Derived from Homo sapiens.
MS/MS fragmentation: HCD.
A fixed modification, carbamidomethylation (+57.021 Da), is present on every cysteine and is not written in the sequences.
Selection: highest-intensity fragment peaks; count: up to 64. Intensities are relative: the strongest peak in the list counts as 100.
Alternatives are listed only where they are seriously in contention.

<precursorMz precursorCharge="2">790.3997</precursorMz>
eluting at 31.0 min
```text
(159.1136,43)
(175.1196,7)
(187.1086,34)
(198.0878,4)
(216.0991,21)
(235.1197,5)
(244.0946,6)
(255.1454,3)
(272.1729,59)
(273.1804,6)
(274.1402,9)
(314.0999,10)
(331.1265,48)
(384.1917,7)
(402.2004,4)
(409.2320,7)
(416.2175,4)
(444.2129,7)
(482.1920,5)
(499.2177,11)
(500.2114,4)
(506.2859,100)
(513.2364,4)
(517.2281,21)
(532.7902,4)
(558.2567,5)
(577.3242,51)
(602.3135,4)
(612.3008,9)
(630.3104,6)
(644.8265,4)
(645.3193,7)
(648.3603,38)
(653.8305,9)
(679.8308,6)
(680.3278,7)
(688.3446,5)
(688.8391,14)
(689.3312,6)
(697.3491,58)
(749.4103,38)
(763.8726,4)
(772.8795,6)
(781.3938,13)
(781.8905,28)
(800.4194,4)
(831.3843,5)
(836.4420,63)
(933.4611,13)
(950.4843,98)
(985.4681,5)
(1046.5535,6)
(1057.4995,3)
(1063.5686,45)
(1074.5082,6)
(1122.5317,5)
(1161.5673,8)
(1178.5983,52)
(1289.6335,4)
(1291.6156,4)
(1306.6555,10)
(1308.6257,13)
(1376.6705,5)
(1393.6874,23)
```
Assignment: SVSQDLNSTAAPHPR [confident]
Calculated mass: 1578.7750 Da; Bond coverage: 13 of 14; Protein match: Snurportin-1 (SNUPN, O95149); Protein positions: 13-27; Precursor neutral mass: 1578.785 Da; Residues whose order the peaks leave open: S1-V2
Peaks accounted for: 159.1136 -> a2+; 175.1196 -> y1+; 187.1086 -> b2+; 198.0878 -> int SQ-H2O; 216.0991 -> int SQ; 235.1197 -> int PH; 244.0946 -> int QD; 255.1454 -> y2-NH3+; 272.1729 -> y2+; 274.1402 -> b3+; 331.1265 -> int SQD; 384.1917 -> b4-H2O+; 402.2004 -> b4+; 409.2320 -> y3+; 416.2175 -> int LNST; 444.2129 -> int SQDL; 499.2177 -> b5-H2O+; 506.2859 -> y4+; 517.2281 -> b5+; 577.3242 -> y5+; 602.3135 -> a6+; 612.3008 -> b6-H2O+; 630.3104 -> b6+; 644.8265 -> y12-H2O++; 645.3193 -> y12-NH3++; 648.3603 -> y6+; 653.8305 -> y12++; 688.3446 -> y13-H2O++; 688.8391 -> y13-NH3++; 697.3491 -> y13++; 749.4103 -> y7+; 781.3938 -> precursor-H2O++; 781.8905 -> precursor-NH3++; 831.3843 -> b8+; 836.4420 -> y8+; 933.4611 -> y9-NH3+; 950.4843 -> y9+; 985.4681 -> b10-H2O+; 1063.5686 -> y10+; 1074.5082 -> b11+; 1161.5673 -> y11-NH3+; 1178.5983 -> y11+; 1289.6335 -> y12-NH3+; 1306.6555 -> y12+; 1308.6257 -> b13+; 1376.6705 -> y13-NH3+; 1393.6874 -> y13+